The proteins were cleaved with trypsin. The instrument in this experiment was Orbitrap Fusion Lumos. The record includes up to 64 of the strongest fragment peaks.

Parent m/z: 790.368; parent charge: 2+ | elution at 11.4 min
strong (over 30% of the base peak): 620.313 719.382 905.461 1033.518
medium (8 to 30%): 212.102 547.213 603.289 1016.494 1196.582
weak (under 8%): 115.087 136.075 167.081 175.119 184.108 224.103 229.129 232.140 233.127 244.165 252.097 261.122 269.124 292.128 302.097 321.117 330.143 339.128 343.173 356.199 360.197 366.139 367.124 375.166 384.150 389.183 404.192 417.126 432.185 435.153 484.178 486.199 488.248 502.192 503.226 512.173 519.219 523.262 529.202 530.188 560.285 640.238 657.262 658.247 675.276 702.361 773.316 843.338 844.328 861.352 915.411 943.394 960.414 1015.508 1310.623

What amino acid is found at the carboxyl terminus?
Arginine, written R.

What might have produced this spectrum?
{"DGPNYQWVPYQGR": 0.99}

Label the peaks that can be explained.
620.31,y5
905.46,y7
1033.52,y8
719.38,y6
1196.58,y9
212.10,internal PN
603.29,y5-NH3
1016.49,y8-NH3
547.21,b5
232.14,y2
375.17,internal PNY
530.19,b5-NH3
389.18,internal PYQ
1310.62,y10
384.15,b4
367.12,b4-NH3
360.20,y3
175.12,y1
432.19,internal GPNY
658.25,b6-NH3
269.12,internal GPN
292.13,internal YQ
844.33,b7-NH3
136.08,imm(Y)
366.14,b4-H2O
503.23,internal PNYQ
343.17,y3-NH3
523.26,y4
943.39,b8-NH3
529.20,b5-H2O
960.41,b8
861.35,b7
184.11,internal PN-CO
519.22,a5
675.28,b6
252.10,b3-H2O
261.12,internal PY
657.26,b6-H2O
233.13,internal PY-CO
702.36,y6-NH3
843.34,b7-H2O
488.25,internal VPYQ